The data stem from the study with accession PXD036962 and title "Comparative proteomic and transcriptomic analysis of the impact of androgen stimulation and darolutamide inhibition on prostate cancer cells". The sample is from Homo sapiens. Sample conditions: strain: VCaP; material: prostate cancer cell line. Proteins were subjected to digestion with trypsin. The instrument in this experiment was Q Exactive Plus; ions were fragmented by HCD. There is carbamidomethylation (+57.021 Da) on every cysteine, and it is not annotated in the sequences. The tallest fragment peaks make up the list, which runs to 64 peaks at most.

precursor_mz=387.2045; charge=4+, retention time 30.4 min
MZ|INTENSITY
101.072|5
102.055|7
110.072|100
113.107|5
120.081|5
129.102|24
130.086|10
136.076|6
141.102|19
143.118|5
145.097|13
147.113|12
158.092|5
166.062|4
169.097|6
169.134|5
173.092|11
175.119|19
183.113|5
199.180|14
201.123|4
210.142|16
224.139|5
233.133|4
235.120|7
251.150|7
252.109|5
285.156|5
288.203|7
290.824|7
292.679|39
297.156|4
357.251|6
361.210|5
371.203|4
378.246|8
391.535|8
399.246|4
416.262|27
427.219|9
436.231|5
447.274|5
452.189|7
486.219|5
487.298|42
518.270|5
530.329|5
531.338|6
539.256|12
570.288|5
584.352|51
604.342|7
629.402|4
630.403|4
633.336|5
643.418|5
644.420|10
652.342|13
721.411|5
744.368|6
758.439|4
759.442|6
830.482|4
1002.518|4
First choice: M[+15.9949]LLHEGQHPAQLR
Confidence in the match: 0.99
PTMs: oxidation on M1
Error: +0.5 ppm
Share of listed intensity explained: 57%
Backbone bonds with an ion: 8 of 12
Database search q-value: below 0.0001
Peak assignments:
immonium Q: 101.072
immonium E: 102.055
immonium H: 110.072
int PA-CO: 141.102
y1-NH3: 158.092
int PA: 169.097
y1: 175.119
a2: 233.133
int HP: 235.120
int LH: 251.150
y2: 288.203
y5(2+): 292.679
int PAQ: 297.156
y6(2+): 361.210
parent-CH4SO(4+): 371.203
y10(3+): 391.535
y3: 416.262
b4-CH4SO: 447.274
int HEGQ: 452.189
y4: 487.298
y9(2+): 518.270
y5: 584.352
b6-CH4SO: 633.336
y6: 721.411